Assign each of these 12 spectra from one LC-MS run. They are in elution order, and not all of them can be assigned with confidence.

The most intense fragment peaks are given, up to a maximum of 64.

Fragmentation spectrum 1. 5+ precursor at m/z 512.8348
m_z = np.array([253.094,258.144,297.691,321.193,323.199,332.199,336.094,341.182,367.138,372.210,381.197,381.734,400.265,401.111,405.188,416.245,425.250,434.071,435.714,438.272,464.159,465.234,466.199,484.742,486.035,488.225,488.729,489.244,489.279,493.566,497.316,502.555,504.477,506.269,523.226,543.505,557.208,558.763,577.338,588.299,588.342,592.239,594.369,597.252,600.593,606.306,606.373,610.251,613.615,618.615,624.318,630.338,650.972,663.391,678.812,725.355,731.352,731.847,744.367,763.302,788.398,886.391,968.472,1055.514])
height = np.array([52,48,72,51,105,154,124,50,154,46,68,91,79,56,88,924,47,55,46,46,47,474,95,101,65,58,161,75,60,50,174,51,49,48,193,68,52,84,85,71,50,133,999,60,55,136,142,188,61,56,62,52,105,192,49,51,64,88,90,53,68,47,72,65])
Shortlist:
* DHNVGSPPKS(ph)PTHASPQHTQTEK	75%
* DHNVGS(ph)PPKSPTHASPQHTQTEK	10%
Positional isomers that this scan does not fully resolve.
Fragment matches for the first candidate:
m/z 253.094: b2
m/z 258.144: y2-H2O
m/z 341.182: int VGSP
m/z 367.138: b3
m/z 466.199: b4
m/z 484.742: y8^2
m/z 502.555: b14^3
m/z 523.226: b5
m/z 588.299: y5-H2O
m/z 592.239: b6-H2O
m/z 606.306: y5
m/z 610.251: b6
m/z 618.615: y16^3
m/z 650.972: y17^3
m/z 725.355: y6-H2O
m/z 731.352: y13^2
m/z 731.847: y13^2+i
m/z 968.472: y8
m/z 1055.514: y9

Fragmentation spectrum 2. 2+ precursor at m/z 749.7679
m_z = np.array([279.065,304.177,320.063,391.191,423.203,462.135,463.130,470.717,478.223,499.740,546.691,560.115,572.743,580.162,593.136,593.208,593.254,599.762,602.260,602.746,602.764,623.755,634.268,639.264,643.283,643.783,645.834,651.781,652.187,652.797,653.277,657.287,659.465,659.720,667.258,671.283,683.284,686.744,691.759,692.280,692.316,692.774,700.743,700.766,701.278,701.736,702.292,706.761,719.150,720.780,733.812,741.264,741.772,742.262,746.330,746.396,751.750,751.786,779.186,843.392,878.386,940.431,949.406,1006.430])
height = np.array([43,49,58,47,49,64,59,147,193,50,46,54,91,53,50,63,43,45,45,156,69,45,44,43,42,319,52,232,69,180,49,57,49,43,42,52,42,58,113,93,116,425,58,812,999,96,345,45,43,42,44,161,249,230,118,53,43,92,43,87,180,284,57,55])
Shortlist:
* S(ph)AS(ph)SGAEGDVSSER	35%
* S(ph)ASS(ph)GAEGDVSSER	30%
* SAS(ph)S(ph)GAEGDVSSER	20%
Positional isomers that this scan does not fully resolve.
Fragment matches for the first candidate:
m/z 391.191: y3
m/z 478.223: y4
m/z 652.187: b7-H3PO4
m/z 692.316: y6
m/z 700.766: precursor-H3PO4^2
m/z 878.386: y8
m/z 949.406: y9
m/z 1006.430: y10

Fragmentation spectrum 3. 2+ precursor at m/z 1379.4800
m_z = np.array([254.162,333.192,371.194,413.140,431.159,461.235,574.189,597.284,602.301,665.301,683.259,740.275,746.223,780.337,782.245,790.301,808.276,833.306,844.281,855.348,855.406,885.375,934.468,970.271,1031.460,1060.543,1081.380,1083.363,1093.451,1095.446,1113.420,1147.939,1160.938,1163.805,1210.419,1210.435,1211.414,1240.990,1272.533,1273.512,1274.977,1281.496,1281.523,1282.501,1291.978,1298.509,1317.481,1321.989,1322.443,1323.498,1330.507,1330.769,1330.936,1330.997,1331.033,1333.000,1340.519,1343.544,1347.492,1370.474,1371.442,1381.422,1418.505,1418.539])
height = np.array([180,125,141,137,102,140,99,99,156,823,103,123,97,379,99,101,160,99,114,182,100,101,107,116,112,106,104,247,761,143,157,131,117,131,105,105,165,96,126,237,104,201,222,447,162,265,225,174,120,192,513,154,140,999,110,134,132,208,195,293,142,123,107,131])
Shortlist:
* LQEEGGGS(ph)DEEETGS(ph)PSEDGM(ox)QSAR	85%
Fragment matches:
m/z 333.192: y3
m/z 371.194: b3
m/z 665.301: y6
m/z 780.337: y7
m/z 855.348: b9-H3PO4
m/z 1093.451: y10
m/z 1113.420: b11-H3PO4
m/z 1211.414: b11
m/z 1317.481: y12
m/z 1322.443: b12-H2O
m/z 1330.507: precursor-H3PO4^2
m/z 1330.997: precursor-H3PO4^2+i
m/z 1343.544: b13-H3PO4
m/z 1347.492: precursor-CH4SO^2
m/z 1370.474: precursor-H2O^2
m/z 1418.539: y13

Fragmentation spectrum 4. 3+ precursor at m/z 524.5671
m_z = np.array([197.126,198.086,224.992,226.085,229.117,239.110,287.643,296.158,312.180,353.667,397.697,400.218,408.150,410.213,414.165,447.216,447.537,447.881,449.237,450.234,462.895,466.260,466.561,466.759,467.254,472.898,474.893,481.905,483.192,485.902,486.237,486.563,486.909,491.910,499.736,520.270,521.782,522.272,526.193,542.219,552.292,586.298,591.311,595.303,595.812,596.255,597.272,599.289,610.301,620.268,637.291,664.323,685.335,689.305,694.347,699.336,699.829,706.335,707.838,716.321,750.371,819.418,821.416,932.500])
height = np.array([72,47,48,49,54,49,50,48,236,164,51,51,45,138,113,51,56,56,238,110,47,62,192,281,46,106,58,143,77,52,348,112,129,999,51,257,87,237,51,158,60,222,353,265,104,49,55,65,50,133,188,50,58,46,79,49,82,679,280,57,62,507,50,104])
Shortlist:
* S(ph)SQEQLLDAAHHR	55%
* SS(ph)QEQLLDAAHHR	40%
Positional isomers that this scan does not fully resolve.
Fragment matches for the first candidate:
m/z 229.117: int LD
m/z 287.643: y5-NH3^2
m/z 296.158: y5^2
m/z 312.180: y2
m/z 353.667: y6^2
m/z 410.213: y7^2
m/z 414.165: b4-H3PO4
m/z 449.237: y3
m/z 466.759: y8^2
m/z 491.910: precursor-H3PO4^3
m/z 520.270: y4
m/z 521.782: y9-H2O^2
m/z 522.272: y9-NH3^2
m/z 542.219: b5-H3PO4
m/z 586.298: y10-H2O^2
m/z 591.311: y5
m/z 595.303: y10^2
m/z 689.305: y6-NH3
m/z 694.347: y12-NH3^2
m/z 706.335: y6
m/z 819.418: y7
m/z 932.500: y8

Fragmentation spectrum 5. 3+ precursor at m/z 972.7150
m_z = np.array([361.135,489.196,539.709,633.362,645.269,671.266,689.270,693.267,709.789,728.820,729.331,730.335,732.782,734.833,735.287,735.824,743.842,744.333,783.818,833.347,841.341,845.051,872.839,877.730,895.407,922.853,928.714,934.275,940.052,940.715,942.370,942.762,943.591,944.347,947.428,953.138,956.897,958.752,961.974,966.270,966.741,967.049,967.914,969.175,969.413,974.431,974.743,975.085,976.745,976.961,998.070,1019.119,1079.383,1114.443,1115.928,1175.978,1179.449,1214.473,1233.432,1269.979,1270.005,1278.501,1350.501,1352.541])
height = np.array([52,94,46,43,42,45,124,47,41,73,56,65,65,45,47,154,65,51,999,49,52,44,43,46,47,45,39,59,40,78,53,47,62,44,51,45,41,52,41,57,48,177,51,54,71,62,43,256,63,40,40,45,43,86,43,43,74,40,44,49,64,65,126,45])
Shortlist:
* GSSEQAESDNMDVPPEDDS(ph)KEGAGEQK	90%
Fragment matches:
m/z 361.135: b4
m/z 489.196: b5
m/z 671.266: b7-H2O
m/z 689.270: b7
m/z 734.833: y14-H3PO4^2
m/z 735.287: y13^2
m/z 783.818: y14^2
m/z 833.347: y15^2
m/z 940.052: precursor-H3PO4^3
m/z 967.049: precursor-NH3^3
m/z 1114.443: y20^2
m/z 1179.449: b23-H3PO4^2
m/z 1214.473: y22^2
m/z 1233.432: b12-H2O
m/z 1270.005: y23-NH3^2
m/z 1278.501: y23^2
m/z 1350.501: b13

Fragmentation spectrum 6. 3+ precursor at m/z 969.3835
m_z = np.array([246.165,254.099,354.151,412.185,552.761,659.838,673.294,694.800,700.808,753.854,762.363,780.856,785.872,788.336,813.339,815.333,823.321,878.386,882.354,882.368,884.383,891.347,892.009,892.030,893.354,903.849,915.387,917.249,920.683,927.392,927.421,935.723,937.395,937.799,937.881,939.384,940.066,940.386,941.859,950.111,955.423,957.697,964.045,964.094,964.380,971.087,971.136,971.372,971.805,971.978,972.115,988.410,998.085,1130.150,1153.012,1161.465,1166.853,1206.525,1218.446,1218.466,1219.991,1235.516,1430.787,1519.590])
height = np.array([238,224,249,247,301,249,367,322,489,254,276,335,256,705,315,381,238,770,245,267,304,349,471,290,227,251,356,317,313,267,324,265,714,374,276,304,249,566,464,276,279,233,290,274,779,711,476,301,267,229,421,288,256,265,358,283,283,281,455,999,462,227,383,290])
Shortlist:
* FSHVDSPNSEC(cam)KGEDATDDQFES(ph)PK	85%
Fragment matches:
m/z 673.294: b6
m/z 694.800: b12^2
m/z 815.333: y6
m/z 884.383: b8
m/z 903.849: y15^2
m/z 1218.466: y21^2

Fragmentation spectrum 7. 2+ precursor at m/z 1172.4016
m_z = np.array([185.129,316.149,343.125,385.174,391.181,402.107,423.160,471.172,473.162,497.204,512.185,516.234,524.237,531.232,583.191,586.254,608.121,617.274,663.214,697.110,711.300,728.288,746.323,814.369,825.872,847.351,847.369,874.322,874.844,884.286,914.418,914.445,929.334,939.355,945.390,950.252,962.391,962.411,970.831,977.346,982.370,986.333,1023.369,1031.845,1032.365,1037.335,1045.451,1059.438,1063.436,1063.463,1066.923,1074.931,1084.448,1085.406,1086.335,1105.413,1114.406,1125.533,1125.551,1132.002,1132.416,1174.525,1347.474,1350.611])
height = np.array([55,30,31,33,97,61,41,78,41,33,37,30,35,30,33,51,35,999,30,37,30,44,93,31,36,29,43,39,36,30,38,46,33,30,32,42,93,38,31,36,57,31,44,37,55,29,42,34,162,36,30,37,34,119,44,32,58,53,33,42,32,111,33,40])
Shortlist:
* AISEDS(ph)GC(cam)DS(ph)VTDTEPEDEK	75%
* AIS(ph)EDSGC(cam)DS(ph)VTDTEPEDEK	10%
* AIS(ph)EDS(ph)GC(cam)DSVTDTEPEDEK	5%
Positional isomers that this scan does not fully resolve.
Fragment matches for the first candidate:
m/z 185.129: b2
m/z 316.149: int VTD
m/z 391.181: y3
m/z 471.172: int EPED
m/z 516.234: b5
m/z 617.274: y5
m/z 746.323: y6
m/z 847.369: y7
m/z 962.391: y8
m/z 1045.451: y9-H2O
m/z 1063.436: y9

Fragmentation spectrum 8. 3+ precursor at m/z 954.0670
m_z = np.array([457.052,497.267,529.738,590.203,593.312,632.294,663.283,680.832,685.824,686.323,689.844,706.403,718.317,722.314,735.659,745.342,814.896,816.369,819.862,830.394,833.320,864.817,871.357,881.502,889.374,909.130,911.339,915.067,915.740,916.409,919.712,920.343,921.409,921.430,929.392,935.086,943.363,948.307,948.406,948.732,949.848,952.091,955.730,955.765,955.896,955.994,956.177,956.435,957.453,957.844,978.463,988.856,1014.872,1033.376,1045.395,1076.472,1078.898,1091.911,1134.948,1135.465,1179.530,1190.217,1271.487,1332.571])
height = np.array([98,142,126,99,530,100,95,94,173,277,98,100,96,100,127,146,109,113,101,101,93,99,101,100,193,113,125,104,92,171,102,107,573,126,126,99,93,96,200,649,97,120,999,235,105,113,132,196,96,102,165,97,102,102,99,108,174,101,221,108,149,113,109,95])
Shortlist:
* DGGSEGSGGNNDGEKEPS(ph)LTDAIPSHPR	35%
* DGGSEGSGGNNDGEKEPSLT(ph)DAIPSHPR	20%
Positional isomers that this scan does not fully resolve.
Fragment matches for the first candidate:
m/z 497.267: y9^2
m/z 590.203: b7
m/z 593.312: y5
m/z 685.824: y12^2
m/z 686.323: y12^2+i
m/z 706.403: y6
m/z 921.409: precursor-H3PO4^3
m/z 948.406: precursor-NH3^3
m/z 956.435: y17-NH3^2
m/z 1033.376: b21-H2O^2
m/z 1179.530: y22^2

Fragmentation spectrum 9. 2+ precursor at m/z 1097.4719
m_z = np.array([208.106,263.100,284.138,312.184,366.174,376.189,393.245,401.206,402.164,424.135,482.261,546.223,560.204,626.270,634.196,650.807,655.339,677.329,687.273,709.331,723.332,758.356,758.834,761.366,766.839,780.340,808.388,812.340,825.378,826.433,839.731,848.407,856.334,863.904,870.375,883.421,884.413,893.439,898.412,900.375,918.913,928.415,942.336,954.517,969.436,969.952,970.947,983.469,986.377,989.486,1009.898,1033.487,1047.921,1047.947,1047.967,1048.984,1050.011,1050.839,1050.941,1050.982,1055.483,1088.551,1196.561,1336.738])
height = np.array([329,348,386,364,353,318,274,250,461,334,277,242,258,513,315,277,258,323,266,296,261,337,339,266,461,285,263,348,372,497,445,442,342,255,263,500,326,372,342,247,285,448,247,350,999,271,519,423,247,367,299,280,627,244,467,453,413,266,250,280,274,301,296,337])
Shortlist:
* ASTPEIM(ox)AT(ph)TPDGTVSYDNK	40%
* AST(ph)PEIM(ox)ATTPDGTVSYDNK	25%
* ASTPEIM(ox)ATT(ph)PDGTVSYDNK	15%
* AS(ph)TPEIM(ox)ATTPDGTVSYDNK	5%
Positional isomers that this scan does not fully resolve.
Fragment matches for the first candidate:
m/z 376.189: y3
m/z 626.270: y5
m/z 808.388: y7-H2O
m/z 883.421: y8
m/z 918.913: y17-H3PO4^2
m/z 969.436: y18-H3PO4^2
m/z 1196.561: y11

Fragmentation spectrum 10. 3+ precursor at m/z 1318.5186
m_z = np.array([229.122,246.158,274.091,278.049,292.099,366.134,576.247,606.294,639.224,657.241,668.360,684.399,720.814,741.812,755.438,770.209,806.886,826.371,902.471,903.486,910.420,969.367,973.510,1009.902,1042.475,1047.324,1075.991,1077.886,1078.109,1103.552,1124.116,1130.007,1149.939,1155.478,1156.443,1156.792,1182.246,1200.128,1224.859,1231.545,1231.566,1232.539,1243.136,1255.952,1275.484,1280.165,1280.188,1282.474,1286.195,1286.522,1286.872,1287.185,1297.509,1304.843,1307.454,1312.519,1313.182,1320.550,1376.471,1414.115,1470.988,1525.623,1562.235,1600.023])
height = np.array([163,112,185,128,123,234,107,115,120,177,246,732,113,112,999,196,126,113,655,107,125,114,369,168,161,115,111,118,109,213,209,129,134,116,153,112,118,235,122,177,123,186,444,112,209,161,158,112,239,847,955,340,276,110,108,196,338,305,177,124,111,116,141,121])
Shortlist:
* IDEPST(ph)PYHSM(ox)MGDDEDAC(cam)SDTEATEAM(ox)APDILAR	20%
* IDEPS(ph)TPYHSM(ox)MGDDEDAC(cam)SDTEATEAM(ox)APDILAR	20%
* IDEPSTPYHS(ph)M(ox)MGDDEDAC(cam)SDTEATEAM(ox)APDILAR	5%
* IDEPSTPYHS(ph)MM(ox)GDDEDAC(cam)SDTEATEAM(ox)APDILAR	5%
Positional isomers that this scan does not fully resolve.
Fragment matches for the first candidate:
m/z 229.122: b2
m/z 246.158: y2
m/z 684.399: y6
m/z 755.438: y7
m/z 902.471: y8
m/z 973.510: y9
m/z 1312.519: precursor-H2O^3

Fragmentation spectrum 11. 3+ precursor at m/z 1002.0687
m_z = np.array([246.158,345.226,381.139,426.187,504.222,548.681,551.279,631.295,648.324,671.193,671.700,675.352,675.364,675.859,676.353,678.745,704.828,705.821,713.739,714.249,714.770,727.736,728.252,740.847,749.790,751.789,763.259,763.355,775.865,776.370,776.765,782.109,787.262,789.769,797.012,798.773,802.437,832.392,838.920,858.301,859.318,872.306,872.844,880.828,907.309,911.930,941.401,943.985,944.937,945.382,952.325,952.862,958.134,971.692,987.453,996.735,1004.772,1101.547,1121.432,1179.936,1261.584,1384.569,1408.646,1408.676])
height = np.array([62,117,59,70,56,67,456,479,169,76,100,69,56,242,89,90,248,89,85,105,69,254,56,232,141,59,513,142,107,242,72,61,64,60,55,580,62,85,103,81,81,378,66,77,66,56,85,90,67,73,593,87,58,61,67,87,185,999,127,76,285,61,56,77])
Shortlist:
* AM(ox)DNHSDS(ph)EEELAAFC(cam)PQLDDSTVAR	75%
* AM(ox)DNHS(ph)DSEEELAAFC(cam)PQLDDSTVAR	10%
Positional isomers that this scan does not fully resolve.
Fragment matches for the first candidate:
m/z 246.158: y2
m/z 345.226: y3
m/z 551.279: y10^2
m/z 631.295: y11^2
m/z 648.324: y6
m/z 671.193: b11^2
m/z 671.700: b11^2+i
m/z 678.745: b12-H3PO4^2
m/z 704.828: y12^2
m/z 727.736: b12^2
m/z 749.790: b14-H3PO4^2
m/z 763.259: b13^2
m/z 763.355: y7
m/z 775.865: y14^2
m/z 787.262: b7
m/z 789.769: b14-H2O^2
m/z 798.773: b14^2
m/z 872.306: b15^2
m/z 952.325: b16^2
m/z 1101.547: y10
m/z 1121.432: b19^2
m/z 1261.584: y11
m/z 1384.569: y24-H2O^2
m/z 1408.646: y12

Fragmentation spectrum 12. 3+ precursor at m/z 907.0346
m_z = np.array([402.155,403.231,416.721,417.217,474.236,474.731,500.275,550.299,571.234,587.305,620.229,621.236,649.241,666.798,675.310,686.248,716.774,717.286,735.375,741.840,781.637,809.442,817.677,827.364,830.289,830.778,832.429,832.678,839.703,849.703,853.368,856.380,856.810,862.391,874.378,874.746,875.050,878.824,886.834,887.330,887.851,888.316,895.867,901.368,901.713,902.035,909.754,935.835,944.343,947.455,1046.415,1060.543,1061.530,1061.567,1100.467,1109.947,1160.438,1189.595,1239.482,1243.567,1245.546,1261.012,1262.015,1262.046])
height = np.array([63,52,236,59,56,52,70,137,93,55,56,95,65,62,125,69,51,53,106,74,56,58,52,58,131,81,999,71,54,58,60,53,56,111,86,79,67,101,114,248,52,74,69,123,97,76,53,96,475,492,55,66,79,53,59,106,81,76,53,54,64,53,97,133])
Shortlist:
* AQDSVGRS(ph)DNEMC(cam)ELDPGQFIDR	80%
* AQDS(ph)VGRSDNEMC(cam)ELDPGQFIDR	15%
Positional isomers that this scan does not fully resolve.
Fragment matches for the first candidate:
m/z 402.155: b4
m/z 403.231: y3
m/z 416.721: y7^2
m/z 474.236: y8^2
m/z 550.299: y4
m/z 620.229: b11^2
m/z 666.798: y11-NH3^2
m/z 675.310: y11^2
m/z 716.774: b13-H3PO4^2
m/z 735.375: y6
m/z 830.289: b14^2
m/z 832.429: y7
m/z 853.368: y14-H2O^2
m/z 862.391: y14^2
m/z 874.378: precursor-H3PO4^3
m/z 886.834: b15^2
m/z 901.368: precursor-NH3^3
m/z 935.835: b16-NH3^2
m/z 944.343: b16^2
m/z 947.455: y8
m/z 1060.543: y9
m/z 1109.947: y18^2
m/z 1189.595: y10
m/z 1239.482: b11

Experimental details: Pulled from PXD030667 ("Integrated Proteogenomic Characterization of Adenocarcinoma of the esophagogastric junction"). Taxon: Homo sapiens. Proteogenomic study of adenocarcinoma of the esophagogastric junction (AEG), profiling the proteome and phosphoproteome of tumor tissues and paired normal adjacent tissues from 103 untreated patients. Tumor versus normal differences and proteomic subtypes of tumors were examined. Protease: trypsin. Analysis was carried out on autoflex.